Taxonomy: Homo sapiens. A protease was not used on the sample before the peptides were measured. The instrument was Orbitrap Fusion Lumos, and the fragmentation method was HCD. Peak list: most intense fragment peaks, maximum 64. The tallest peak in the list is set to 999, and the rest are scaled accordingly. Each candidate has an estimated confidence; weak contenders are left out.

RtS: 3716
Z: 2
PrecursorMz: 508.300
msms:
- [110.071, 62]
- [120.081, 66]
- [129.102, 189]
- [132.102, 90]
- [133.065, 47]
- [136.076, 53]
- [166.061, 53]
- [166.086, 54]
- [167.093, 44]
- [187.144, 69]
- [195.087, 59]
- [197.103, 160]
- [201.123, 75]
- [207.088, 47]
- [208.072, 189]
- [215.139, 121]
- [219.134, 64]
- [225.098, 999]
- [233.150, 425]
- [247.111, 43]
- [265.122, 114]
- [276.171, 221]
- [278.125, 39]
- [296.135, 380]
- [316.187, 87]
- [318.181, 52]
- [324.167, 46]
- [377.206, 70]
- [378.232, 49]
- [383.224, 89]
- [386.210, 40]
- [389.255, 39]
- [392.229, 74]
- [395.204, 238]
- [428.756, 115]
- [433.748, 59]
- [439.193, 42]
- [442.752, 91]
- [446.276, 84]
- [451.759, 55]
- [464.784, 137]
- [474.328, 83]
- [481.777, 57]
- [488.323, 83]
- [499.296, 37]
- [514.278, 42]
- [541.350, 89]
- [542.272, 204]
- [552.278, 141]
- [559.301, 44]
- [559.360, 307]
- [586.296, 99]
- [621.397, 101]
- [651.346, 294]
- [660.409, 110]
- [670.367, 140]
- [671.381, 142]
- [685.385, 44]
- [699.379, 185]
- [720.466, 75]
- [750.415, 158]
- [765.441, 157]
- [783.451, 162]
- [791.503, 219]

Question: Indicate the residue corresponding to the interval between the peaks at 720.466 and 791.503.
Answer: The difference is 71.037, which corresponds to alanine (A), residue mass 71.037.

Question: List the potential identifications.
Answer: SHAVFKITL (prob. 0.99)

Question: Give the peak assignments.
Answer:
110.071 → immonium H
120.081 → immonium F
132.102 → y1
197.103 → a2
207.088 → b2-H2O
215.139 → y2-H2O
225.098 → b2
233.150 → y2
276.171 → internal-FK
278.125 → b3-H2O
296.135 → b3
318.181 → internal-AVF
383.224 → b7-H2O++
389.255 → internal-FKI
392.229 → b7++
395.204 → b4
433.748 → b8-H2O++
442.752 → b8++
446.276 → internal-AVFK
464.784 → y8++
474.328 → y4
488.323 → internal-VFKI
499.296 → precursor-H2O++
514.278 → a5
542.272 → b5
621.397 → y5
670.367 → b6
720.466 → y6
765.441 → b7-H2O
783.451 → b7
791.503 → y7
Probably co-isolated: SHVDLVVM(ox)V (2+), giving y2 265.122, b3 324.167, b4 439.193, b5 552.278, b6 651.346, b7 750.415